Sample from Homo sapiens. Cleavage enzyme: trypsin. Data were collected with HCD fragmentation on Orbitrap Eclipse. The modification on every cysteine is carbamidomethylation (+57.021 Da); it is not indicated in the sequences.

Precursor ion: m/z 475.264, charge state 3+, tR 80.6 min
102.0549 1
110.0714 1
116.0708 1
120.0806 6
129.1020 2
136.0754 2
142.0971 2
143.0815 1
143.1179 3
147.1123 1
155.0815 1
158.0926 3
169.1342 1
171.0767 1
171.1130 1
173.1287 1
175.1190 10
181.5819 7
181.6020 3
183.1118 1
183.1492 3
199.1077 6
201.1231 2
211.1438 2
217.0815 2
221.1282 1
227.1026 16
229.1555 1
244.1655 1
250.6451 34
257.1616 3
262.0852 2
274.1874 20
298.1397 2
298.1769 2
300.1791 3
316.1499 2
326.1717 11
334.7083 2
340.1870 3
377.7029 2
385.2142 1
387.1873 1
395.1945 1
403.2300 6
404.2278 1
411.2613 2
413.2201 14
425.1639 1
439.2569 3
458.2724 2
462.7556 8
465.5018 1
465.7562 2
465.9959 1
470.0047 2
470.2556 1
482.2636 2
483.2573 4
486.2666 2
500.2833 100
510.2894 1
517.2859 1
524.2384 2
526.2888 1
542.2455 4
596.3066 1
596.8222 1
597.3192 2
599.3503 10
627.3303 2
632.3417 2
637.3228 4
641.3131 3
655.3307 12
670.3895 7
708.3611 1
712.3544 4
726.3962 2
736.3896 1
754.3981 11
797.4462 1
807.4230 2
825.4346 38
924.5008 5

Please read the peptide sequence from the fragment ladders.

Taking the precursor at m/z 475.264 with its charge of 3+, we get a neutral mass of 1422.770 Da.

From a start of water plus a proton (19.018), the y ions read from the C-terminal end:
y1 175.1190: +156.1012 = R
y2 274.1874: +99.0684 = V
y3 403.2300: +129.0426 = E
y4 500.2833: +97.0533 = P
y5 599.3503: +99.0670 = V
y6 670.3895: +71.0392 = A
From the final y ion to the whole peptide (MH+): 753.39 = a gap (residues unknown)

With a proton (1.007) as the starting point, the b ladder from the N-terminus reads:
b2 211.1438: +210.1365 = possibly L/I + P (order not shown)
b3 340.1870: +129.0432 = E
b4 439.2569: +99.0699 = V
b5 526.2888: +87.0319 = S
b6 655.3307: +129.0419 = E
b7 754.3981: +99.0674 = V
b8 825.4346: +71.0365 = A
b9 924.5008: +99.0662 = V

Result: [gap 210.1365]EVSEVAVPEVR, incomplete where a mass is shown.

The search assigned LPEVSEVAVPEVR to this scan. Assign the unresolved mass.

Gap 210.1365 -> LP (210.137)
Total: 1422.772 Da calculated, 1422.770 Da from the precursor.

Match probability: 0.95
Peak identities: 102.0549 -> E immonium, 143.1179 -> int. VA-CO, 158.0926 -> y1-NH3, 171.1130 -> int. VA, 175.1190 -> y1, 183.1492 -> a2, 199.1077 -> int. PE-CO, 211.1438 -> b2, 217.0815 -> int. SE, 227.1026 -> int. PE, 250.6451 -> y4^2+, 257.1616 -> y2-NH3, 274.1874 -> y2, 298.1397 -> int. EVS-H2O, 300.1791 -> y5^2+, 316.1499 -> int. EVS, 326.1717 -> int. PEV, 340.1870 -> b3, 387.1873 -> int. SEVA, 403.2300 -> y3, 411.2613 -> a4, 439.2569 -> b4, 483.2573 -> y4-NH3, 500.2833 -> y4, 526.2888 -> b5, 542.2455 -> int. PEVSE, 599.3503 -> y5, 627.3303 -> a6, 637.3228 -> b6-H2O, 641.3131 -> int. PEVSEV, 655.3307 -> b6, 670.3895 -> y6, 736.3896 -> b7-H2O, 754.3981 -> b7, 797.4462 -> a8, 807.4230 -> b8-H2O, 825.4346 -> b8, 924.5008 -> b9